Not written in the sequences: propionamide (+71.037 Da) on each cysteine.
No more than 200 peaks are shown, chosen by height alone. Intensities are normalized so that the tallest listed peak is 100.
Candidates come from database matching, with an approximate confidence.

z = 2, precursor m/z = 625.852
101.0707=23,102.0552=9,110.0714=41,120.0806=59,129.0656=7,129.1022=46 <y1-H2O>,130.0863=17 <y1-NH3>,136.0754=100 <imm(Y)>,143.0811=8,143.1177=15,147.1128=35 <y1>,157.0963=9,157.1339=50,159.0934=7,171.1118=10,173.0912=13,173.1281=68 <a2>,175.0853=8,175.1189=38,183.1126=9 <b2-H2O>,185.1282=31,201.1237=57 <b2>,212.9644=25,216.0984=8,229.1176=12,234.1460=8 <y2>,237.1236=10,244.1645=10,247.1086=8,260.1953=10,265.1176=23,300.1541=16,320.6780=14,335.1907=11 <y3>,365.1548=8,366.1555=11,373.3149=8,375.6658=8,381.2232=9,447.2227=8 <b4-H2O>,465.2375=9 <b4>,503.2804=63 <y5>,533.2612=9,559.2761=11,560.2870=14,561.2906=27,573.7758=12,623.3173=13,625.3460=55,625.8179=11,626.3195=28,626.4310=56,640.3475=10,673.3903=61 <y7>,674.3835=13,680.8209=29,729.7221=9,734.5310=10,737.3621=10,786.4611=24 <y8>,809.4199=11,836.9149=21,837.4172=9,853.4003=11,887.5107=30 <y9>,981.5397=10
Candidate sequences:
1. SLYTLGLPATSK, 99%
Chemical formula: C57H95N13O18; Bonds covered: 8 of 11; Species: Bos taurus; Observed mass: 1249.689 Da; Order not fixed by the main ion series: S1-L2, G6-L7, P8-A9

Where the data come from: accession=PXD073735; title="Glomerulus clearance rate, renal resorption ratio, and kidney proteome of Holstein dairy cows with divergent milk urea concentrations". Biological source: Bos taurus. Recorded for this sample: strain: German Holstein; material: kidney cortex and medulla; medium: total mixed ration, 15% crude protein. Digestion was done with trypsin. Instrument for these spectra: Q Exactive HF.